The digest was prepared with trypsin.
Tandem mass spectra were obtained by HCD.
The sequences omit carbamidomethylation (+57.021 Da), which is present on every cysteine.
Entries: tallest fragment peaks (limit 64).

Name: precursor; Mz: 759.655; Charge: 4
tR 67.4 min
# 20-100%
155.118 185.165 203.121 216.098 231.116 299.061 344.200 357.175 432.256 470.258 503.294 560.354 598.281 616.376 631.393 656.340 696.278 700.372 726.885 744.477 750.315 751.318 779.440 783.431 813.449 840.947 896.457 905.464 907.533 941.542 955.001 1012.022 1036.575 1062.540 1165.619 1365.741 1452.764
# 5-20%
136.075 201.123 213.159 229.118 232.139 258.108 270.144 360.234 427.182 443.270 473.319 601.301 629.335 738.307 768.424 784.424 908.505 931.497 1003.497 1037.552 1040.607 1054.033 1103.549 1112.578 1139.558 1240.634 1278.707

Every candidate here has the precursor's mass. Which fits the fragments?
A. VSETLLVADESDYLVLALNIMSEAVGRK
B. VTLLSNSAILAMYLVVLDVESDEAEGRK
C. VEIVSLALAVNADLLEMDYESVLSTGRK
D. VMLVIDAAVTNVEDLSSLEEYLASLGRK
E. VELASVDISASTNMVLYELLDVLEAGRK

Final answer: D, VMLVIDAAVTNVEDLSSLEEYLASLGRK. b and y ion matches: 1 for A, 2 for B, 2 for C, 23 for D and 2 for E.

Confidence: secure
Interpreted peaks: 136.08 imm(Y); 185.17 internal LV-CO; 201.12 internal VT; 203.12 a2; 213.16 internal LV; 216.10 internal TN; 229.12 internal ID; 231.12 b2; 258.11 internal DAA; 344.20 b3; 357.18 internal DAAV; 360.23 y3; 443.27 b4; 473.32 y4; 560.35 y5; 631.39 y6; 726.89 y13^2+; 744.48 y7; 783.43 y14^2+; 813.45 b8; 840.95 y15^2+; 896.46 y16-H2O^2+; 905.46 y16^2+; 907.53 y8; 955.00 y17^2+; 1003.50 y18-NH3^2+; 1012.02 y18^2+; 1036.58 y9; 1054.03 y19-NH3^2+; 1062.54 y19^2+; 1103.55 y20-NH3^2+; 1165.62 y10; 1240.63 y23^2+; 1278.71 y11; 1365.74 y12; 1452.76 y13